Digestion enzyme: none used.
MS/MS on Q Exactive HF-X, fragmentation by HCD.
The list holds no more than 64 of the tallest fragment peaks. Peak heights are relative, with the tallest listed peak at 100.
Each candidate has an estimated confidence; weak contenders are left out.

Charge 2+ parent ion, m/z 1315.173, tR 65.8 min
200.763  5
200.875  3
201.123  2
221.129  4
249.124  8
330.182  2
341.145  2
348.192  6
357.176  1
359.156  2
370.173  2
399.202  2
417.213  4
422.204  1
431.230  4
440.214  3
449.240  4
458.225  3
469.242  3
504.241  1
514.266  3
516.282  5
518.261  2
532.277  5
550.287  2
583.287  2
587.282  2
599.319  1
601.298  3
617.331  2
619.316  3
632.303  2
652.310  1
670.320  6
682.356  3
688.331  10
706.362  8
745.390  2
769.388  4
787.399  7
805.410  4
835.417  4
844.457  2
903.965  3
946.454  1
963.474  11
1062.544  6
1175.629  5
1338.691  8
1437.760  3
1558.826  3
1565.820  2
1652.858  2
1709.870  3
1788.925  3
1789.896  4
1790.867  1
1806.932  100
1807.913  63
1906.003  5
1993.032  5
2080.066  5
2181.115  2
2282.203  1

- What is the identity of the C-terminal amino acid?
  The residue is glutamate (E).

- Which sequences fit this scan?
  TFVTTSSVPGSQVYLVQESRTITE
Posterior probability: 0.99

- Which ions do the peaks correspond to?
  y16 = 1806.932; y8 = 963.474; b2 = 249.124; y11 = 1338.691; y9 = 1062.544; b3 = 348.192; y17 = 1906.003; y10 = 1175.629; y18 = 1993.032; y19 = 2080.066; b5-H2O = 532.277; b4-H2O = 431.230; b8-H2O = 805.410; y16-NH3 = 1789.896; y7 = 835.417; b4 = 449.240; a2 = 221.129; y12 = 1437.760; y16 2+ = 903.965; y15 = 1709.870; y16-H2O = 1788.925; int PGSQV = 469.242; b6-H2O = 619.316; y13 = 1565.820; y20 = 2181.115; b5 = 550.287; int PGSQVY = 632.303; y14 = 1652.858; b3-H2O = 330.182; int PGSQ = 370.173; int VT = 201.123; y8-NH3 = 946.454; int VQE = 357.176

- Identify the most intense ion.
  What appears at m/z 1806.932 is y16, namely the last 16 residues (PGSQVYLVQESRTITE), charge 1+.

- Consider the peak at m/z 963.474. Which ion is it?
  m/z 963.474: y8, the last 8 residues (QESRTITE), charge 1+.

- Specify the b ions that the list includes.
  b2, b3, b4 and b5.